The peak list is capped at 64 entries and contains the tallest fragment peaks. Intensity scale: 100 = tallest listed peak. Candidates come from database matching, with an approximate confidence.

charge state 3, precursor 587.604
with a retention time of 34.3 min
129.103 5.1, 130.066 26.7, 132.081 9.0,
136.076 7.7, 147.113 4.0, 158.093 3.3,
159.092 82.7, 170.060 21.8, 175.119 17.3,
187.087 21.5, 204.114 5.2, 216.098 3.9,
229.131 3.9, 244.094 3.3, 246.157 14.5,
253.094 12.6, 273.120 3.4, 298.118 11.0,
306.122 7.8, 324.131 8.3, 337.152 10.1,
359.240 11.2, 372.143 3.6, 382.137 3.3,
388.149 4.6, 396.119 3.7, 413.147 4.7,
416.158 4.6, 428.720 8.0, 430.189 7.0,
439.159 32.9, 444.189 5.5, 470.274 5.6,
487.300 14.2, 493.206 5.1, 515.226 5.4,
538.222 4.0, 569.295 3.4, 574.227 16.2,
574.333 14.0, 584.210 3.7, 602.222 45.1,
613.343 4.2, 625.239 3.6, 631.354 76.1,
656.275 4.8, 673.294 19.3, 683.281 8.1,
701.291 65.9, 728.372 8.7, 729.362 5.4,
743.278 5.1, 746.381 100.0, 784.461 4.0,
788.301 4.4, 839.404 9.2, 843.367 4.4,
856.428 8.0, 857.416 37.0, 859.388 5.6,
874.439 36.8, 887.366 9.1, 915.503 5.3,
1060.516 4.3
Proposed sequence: GEHDYVWQDGSQIAR
Probability: 0.99
PTMs: none
Protein match: Kynurenine formamidase (FUG_LOCUS122243, A0A2H3HJ53)
Protein's organism: Gibberella zeae
Observed mass: 1759.790 Da
Order taken from the database: G1-H3
Interpreted peaks: 136.076 [immonium Y] | 158.093 [y1-NH3] | 159.092 [immonium W] | 175.119 [y1] | 216.098 [internal SQ] | 229.131 [y2-NH3] | 244.094 [internal QD] | 246.157 [y2] | 253.094 [internal HD] | 273.120 [internal GSQ] | 306.122 [b3-H2O] | 324.131 [b3] | 359.240 [y3] | 382.137 [internal EHD] | 388.149 [internal QDGS] | 416.158 [internal HDY] | 428.720 [y8-H2O²⁺] | 439.159 [b4] | 444.189 [b7²⁺] | 470.274 [y4-NH3] | 487.300 [y4] | 515.226 [internal HDYV] | 574.227 [a5] | 574.333 [y5] | 584.210 [b5-H2O] | 602.222 [b5] | 613.343 [y6-H2O] | 631.354 [y6] | 673.294 [a6] | 683.281 [b6-H2O] | 701.291 [b6] | 728.372 [y7-H2O] | 746.381 [y7] | 856.428 [y8-H2O] | 857.416 [y8-NH3] | 874.439 [y8] | 887.366 [b7] | 1060.516 [y9]

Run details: Sample species: Fusarium graminearum. Recorded for this sample: extract: stress granule-enriched fraction. Proteolysis was carried out with trypsin. Instrument | Q Exactive.